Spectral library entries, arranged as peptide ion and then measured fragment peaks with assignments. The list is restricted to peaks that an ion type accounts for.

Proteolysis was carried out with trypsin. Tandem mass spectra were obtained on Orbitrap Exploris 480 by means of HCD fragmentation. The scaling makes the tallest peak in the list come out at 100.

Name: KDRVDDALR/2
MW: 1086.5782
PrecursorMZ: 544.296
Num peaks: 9
158.092 21 y1-NH3
175.119 100 y1
286.142 17 y5-H2O(2+)
359.239 53 y3
422.735 65 y7(2+)
474.266 19 y4
535.784 51 precursor-NH3(2+)
614.327 17 b5
729.351 46 b6
Assignment confidence: 95%

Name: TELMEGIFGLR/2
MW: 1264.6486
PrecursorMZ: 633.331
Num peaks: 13
120.080 100 immonium F
158.093 11 y1-NH3
175.118 37 y1
203.102 48 a2
213.086 9 b2-H2O
231.096 67 b2
300.154 9 internal EGI
344.180 18 b3
492.290 16 y4
662.393 30 y6
791.436 45 y7
922.474 52 y8
1035.562 44 y9
Assignment confidence: 99%

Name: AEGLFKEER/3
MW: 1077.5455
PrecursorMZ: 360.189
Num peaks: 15
112.086 9 immonium R-NH3
120.081 65 immonium F
158.092 16 y1-NH3
173.092 28 a2
175.119 100 y1
201.085 6 b2
304.160 12 y2
346.177 9 y5-NH3(2+)
354.687 8 y5(2+)
433.203 16 y3
439.736 6 y7(2+)
440.237 6 y7(2+) iso1
495.253 5 y8-H2O(2+)
561.298 22 y4
708.366 22 y5
Assignment confidence: 99%